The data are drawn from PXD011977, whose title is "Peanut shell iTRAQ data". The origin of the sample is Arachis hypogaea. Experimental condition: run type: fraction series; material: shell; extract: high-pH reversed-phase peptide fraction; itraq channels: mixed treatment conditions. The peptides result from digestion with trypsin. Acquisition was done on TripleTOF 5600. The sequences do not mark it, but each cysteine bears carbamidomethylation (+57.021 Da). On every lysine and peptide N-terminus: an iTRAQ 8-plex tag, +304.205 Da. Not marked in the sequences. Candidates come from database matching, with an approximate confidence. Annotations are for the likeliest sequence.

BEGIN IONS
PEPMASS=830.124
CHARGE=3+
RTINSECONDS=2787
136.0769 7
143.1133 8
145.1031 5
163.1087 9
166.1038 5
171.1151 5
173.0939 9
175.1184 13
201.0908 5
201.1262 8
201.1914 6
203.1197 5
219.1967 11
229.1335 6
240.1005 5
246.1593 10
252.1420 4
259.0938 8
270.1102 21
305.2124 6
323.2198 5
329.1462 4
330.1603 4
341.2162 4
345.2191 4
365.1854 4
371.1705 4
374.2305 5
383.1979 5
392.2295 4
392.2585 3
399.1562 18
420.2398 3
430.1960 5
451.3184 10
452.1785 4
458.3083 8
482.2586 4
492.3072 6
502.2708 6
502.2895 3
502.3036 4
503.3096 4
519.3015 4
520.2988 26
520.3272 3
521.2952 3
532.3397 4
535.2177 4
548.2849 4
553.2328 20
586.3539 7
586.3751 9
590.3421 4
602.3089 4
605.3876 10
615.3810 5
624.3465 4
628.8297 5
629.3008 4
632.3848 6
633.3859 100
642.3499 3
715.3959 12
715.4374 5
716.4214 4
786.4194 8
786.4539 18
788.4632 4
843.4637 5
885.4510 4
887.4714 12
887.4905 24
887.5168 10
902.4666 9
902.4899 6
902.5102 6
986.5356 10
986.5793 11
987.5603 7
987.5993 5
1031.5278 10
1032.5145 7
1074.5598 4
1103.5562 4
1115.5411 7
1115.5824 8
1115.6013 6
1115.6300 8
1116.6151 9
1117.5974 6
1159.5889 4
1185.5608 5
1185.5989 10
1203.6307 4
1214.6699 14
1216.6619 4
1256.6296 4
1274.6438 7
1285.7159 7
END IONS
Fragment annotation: 175.1184 (y1), 229.1335 (y2-17), 246.1593 (y2), 270.1102 (internal PGD), 305.2124 (intact tag), 329.1462 (internal AEQ), 341.2162 (internal QLV), 345.2191 (y3), 458.3083 (y4), 492.3072 (a2), 502.2895 (b2-18), 520.2988 (b2), 586.3751 (y5), 605.3876 (a3), 615.3810 (b3-18), 633.3859 (b3), 715.3959 (y6), 786.4539 (y7), 885.4510 (b6-17), 887.4905 (y8), 902.4899 (b6), 986.5793 (y9), 1031.5278 (b7), 1115.6013 (y10), 1185.5989 (b9-18), 1203.6307 (b9), 1214.6699 (y11), 1256.6296 (b10-18), 1274.6438 (b10), 1285.7159 (y12)
Likeliest peptide: SQLPGDEATAVEVTAEQLVAR, confident
Modified residues: only the fixed ones
Source protein: tRNA-dihydrouridine(47) synthase [NAD(P)(+)] (Ahy_A08g037823, A0A445BRW8)
Taxon: Arachis hypogaea
Neutral mass: 2487.350 Da
Order not fixed by the main ion series: S1-Q2, P4-D6, A8-T9